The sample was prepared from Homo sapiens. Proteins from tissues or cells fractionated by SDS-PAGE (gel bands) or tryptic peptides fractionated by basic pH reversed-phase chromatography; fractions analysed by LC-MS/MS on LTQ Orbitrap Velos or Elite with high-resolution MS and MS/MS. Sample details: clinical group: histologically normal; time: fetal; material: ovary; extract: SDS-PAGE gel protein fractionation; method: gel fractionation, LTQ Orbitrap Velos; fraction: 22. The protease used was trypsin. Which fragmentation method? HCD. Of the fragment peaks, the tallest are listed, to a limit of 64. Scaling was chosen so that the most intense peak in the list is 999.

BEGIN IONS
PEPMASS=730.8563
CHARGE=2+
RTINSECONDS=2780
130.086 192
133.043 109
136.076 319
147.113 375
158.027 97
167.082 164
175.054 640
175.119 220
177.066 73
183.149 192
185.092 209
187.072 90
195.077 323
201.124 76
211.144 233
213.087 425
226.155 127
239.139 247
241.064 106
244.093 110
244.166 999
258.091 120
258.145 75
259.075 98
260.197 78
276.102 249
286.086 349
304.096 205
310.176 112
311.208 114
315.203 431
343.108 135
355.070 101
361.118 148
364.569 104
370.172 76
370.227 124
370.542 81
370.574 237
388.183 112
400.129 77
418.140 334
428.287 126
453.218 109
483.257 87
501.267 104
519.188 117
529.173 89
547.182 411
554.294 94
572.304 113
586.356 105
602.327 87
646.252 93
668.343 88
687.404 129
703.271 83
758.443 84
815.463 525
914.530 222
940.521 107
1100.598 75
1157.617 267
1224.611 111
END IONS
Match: [Acetyl]-C[Carbamidomethyl]TGGEVGATSALAPK
Confidence in the match: confident
Molecular formula: C60H101N17O23S
Calculated mass: 1459.6977 Da
Source protein: Large ribosomal subunit protein uL11 (RPL12, P30050)
Taxon: Homo sapiens
Order not fixed by the main ion series: C1-T2, S10-A11
Explained peaks: 244.166 -> y2, 175.054 -> a1, 815.463 -> y9, 315.203 -> y3, 547.182 -> b5, 147.113 -> y1, 286.086 -> b2-H2O, 418.140 -> b4, 1157.617 -> y13, 276.102 -> a2, 914.530 -> y10, 304.096 -> b2, 130.086 -> y1-NH3, 361.118 -> b3, 343.108 -> b3-H2O, 687.404 -> y7, 226.155 -> y2-H2O, 428.287 -> y4, 519.188 -> a5, 244.093 -> internal-GGE, 133.043 -> immonium C(cam), 586.356 -> y6, 646.252 -> b6, 187.072 -> internal-GE, 529.173 -> b5-H2O, 758.443 -> y8, 703.271 -> b7, 400.129 -> b4-H2O, 1100.598 -> y12